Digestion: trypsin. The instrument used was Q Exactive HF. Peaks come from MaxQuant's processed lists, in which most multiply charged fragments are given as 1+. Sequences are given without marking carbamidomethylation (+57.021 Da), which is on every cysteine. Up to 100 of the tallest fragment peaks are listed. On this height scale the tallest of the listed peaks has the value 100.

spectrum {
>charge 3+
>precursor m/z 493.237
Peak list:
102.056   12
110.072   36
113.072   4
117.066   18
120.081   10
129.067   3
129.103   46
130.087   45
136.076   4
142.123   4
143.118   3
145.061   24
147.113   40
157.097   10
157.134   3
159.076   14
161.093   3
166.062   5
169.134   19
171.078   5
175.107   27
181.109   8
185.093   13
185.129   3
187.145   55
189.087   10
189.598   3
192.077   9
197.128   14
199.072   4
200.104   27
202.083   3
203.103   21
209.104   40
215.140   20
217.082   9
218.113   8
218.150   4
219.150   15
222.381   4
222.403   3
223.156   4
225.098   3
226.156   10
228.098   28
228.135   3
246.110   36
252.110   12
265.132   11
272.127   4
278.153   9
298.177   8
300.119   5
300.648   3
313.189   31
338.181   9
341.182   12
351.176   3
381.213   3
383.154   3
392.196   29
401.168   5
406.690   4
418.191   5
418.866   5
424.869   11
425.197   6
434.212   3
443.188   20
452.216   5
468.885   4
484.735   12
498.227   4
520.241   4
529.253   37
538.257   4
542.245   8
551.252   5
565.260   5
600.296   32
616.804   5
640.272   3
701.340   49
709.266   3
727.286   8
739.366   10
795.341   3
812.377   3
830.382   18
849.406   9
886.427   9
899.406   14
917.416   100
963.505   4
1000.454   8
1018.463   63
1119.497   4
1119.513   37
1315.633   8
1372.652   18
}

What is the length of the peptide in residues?
It contains 14 residues.

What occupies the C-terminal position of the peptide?
The residue is lysine (K).

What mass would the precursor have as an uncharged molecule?
First m/z − 1.00728, then × 3: 1476.689 Da.

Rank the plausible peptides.
SGTLTTSETAHNMK
Certainty: 99%

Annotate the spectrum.
917.416,y8
1018.463,y9
187.145,internal-TL-CO
701.340,y6
129.103,y1-H2O
130.087,y1-NH3
209.104,internal-AH
147.113,y1
1119.513,y10
529.253,y4
246.110,b3
110.072,immonium H
600.296,y5
392.196,y3
228.098,b3-H2O
175.107,internal-TT-CO
145.061,b2
203.103,internal-TT
215.140,internal-TL
830.382,y7
117.066,a2
1372.652,y13-H2O
159.076,internal-GT
197.128,internal-TL-H2O
899.406,y8-H2O
185.093,internal-TT-H2O
252.110,internal-HN
341.182,b4-H2O
102.056,immonium E
265.132,y4(2+)
189.087,internal-TS
217.082,internal-SE
278.153,y2
1315.633,y12-H2O
181.109,internal-AH-CO
1000.454,y9-H2O
218.113,a3
551.252,y10-H2O(2+)
171.078,internal-TS-H2O
616.804,y11(2+)
199.072,internal-SE-H2O
406.690,y7-H2O(2+)
161.093,internal-TS-CO
812.377,y7-H2O
351.176,y6(2+)
300.648,y5(2+)

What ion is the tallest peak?
What appears at m/z 917.416 is y8, namely the last 8 residues (SETAHNMK), charge 1+.

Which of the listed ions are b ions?
b2 and b3.

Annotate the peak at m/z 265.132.
m/z 265.132 is identified as y4(2+), representing the last 4 residues (HNMK), charge 2+.

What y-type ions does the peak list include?
y1, y2, y3, y4, y5, y6, y7, y8, y9, y10 and y11.